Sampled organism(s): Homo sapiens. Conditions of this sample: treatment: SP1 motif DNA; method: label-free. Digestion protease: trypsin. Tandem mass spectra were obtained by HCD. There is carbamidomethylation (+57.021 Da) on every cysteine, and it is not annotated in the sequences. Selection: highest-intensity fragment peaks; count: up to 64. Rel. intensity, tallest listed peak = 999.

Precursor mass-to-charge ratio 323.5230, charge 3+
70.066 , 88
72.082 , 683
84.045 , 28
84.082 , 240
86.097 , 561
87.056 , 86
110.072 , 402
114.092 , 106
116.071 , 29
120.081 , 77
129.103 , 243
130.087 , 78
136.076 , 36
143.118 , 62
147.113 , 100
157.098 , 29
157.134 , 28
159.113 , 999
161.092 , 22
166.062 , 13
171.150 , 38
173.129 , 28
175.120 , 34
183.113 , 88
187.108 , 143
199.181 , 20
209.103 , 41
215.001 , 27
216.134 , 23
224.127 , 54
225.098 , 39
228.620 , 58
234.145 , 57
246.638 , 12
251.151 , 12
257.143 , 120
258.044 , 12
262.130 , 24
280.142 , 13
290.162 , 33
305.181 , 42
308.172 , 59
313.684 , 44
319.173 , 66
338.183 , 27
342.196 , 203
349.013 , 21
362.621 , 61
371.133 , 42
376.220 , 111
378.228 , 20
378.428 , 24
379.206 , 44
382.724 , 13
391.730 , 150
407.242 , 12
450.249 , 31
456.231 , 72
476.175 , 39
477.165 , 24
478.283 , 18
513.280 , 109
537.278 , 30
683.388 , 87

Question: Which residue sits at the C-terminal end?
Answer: Lysine, written K.

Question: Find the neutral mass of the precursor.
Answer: 967.547 Da, obtained as 3 × (m/z − 1.00728).

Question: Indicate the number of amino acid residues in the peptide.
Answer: Its length is 10 residues.

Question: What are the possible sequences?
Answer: SVVGLHAASK - 0.99

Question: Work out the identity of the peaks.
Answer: 72.082 [imm. V], 84.082 [imm. K-NH3], 86.097 [imm. L/I], 110.072 [imm. H], 129.103 [y1-H2O], 130.087 [y1-NH3], 147.113 [y1], 157.098 [int(VG)], 159.113 [a2], 187.108 [b2], 209.103 [int(HA)], 216.134 [y2-H2O], 234.145 [y2], 251.151 [int(LH)], 257.143 [y5++], 280.142 [int(HAA)], 305.181 [y3], 308.172 [int(GLH)], 313.684 [y6++], 342.196 [y7++], 376.220 [y4], 379.206 [int(GLHA)], 382.724 [y8-H2O++], 391.730 [y8++], 407.242 [int(VGLH)], 513.280 [y5], 683.388 [y7]

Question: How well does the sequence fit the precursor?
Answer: The error is +2.2 ppm, given a calculated m/z of 323.5223.

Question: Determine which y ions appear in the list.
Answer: y1, y2, y3, y4, y5, y6, y7 and y8.

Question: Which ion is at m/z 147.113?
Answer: The peak at m/z 147.113 belongs to y1, i.e. the last residue (K), charge 1+.

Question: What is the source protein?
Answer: Histone-lysine N-methyltransferase EHMT1 (EHMT1, Q9H9B1), residues 210 to 219.